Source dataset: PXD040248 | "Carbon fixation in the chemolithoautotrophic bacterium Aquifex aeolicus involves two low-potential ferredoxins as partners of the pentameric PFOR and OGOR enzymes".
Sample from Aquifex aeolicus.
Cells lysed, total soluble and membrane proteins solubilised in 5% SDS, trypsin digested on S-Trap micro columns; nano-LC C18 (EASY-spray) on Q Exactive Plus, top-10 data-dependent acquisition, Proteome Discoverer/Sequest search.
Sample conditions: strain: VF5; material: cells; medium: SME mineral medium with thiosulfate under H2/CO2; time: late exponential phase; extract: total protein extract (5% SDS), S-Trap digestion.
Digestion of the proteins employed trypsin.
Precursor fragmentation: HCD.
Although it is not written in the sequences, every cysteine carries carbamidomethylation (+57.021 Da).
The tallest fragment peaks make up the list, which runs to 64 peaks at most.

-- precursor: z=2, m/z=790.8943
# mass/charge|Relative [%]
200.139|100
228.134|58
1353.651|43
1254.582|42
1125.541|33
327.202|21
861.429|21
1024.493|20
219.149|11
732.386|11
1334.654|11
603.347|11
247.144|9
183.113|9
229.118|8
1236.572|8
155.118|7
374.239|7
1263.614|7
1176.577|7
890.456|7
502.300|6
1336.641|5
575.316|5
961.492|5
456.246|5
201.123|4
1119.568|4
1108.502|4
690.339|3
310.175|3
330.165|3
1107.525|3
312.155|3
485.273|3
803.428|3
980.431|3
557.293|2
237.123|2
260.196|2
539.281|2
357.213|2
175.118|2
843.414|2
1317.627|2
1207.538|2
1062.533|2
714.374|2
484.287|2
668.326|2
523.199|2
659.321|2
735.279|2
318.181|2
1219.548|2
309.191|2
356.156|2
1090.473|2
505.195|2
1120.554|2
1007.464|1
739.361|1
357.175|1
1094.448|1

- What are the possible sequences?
  NIVETYEETQNLK (99%)

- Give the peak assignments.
  200.139 [a2], 228.134 [b2], 1353.651 [y11], 1254.582 [y10], 1125.541 [y9], 327.202 [b3], 861.429 [y7], 1024.493 [y8], 732.386 [y6], 603.347 [y5], 229.118 [int. VE], 1236.572 [y10-18], 374.239 [y3], 502.300 [y4], 456.246 [b4], 201.123 [int. VE-28], 310.175 [b3-17], 330.165 [int. VET], 1107.525 [y9-18], 312.155 [int. VET-18], 485.273 [y4-17], 557.293 [b5], 260.196 [y2], 539.281 [b5-18], 357.213 [y3-17], 843.414 [y7-18], 1207.538 [b10], 714.374 [y6-18], 484.287 [y4-18], 668.326 [y11-18^2+], 523.199 [int. ETYE], 309.191 [b3-18], 1007.464 [y8-17]
Likely also present: FVASGGTASLDSAIER (2+), giving 175.118 [y1], 247.144 [b2], 318.181 [b3], 575.316 [y5], 690.339 [y6], 803.428 [y7], 890.456 [y8], 961.492 [y9], 1119.568 [y11], 1176.577 [y12], 1263.614 [y13], 1334.654 [y14]